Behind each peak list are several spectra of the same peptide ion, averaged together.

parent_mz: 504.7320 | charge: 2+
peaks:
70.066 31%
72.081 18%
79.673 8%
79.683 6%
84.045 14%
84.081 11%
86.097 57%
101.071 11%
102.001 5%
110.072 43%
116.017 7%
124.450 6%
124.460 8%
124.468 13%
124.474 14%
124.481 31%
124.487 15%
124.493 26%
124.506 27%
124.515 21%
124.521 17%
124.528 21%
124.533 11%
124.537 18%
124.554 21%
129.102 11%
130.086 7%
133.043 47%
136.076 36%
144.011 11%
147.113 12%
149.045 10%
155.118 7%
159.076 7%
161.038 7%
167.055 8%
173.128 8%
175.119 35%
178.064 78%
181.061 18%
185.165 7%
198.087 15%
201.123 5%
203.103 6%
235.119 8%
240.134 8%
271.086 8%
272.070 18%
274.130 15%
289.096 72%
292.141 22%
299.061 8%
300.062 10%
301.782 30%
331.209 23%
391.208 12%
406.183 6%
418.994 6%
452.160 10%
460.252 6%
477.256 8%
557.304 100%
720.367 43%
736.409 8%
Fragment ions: 175.119 y1 +R, 331.209 y3 +GV, 460.252 y4 +E, 557.304 y5 +P, 720.367 y6 +Y, 289.096 b2 +C[Carbamidomethyl]Q, 452.160 b3 +Y, 271.086 b2-H2O, 272.070 b2-NH3, 133.043 a1, 70.066 imm. P, 72.081 imm. V, 84.045 imm. E-H2O, 101.071 imm. Q, 136.076 imm. Y
Likeliest peptide: C[Carbamidomethyl]QYPEGVR
Certainty: 99%
Modifications: carbamidomethylation on C1
Cleavages seen: 5 of 7
Source protein: PTS system mannitol-specific EIICBA component (mtlA, P00550)
Residues: 571-578
Order not fixed by the main ion series: C1-Q2, G6-V7

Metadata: Sampled organism(s): Escherichia coli. The fragmentation method was HCD.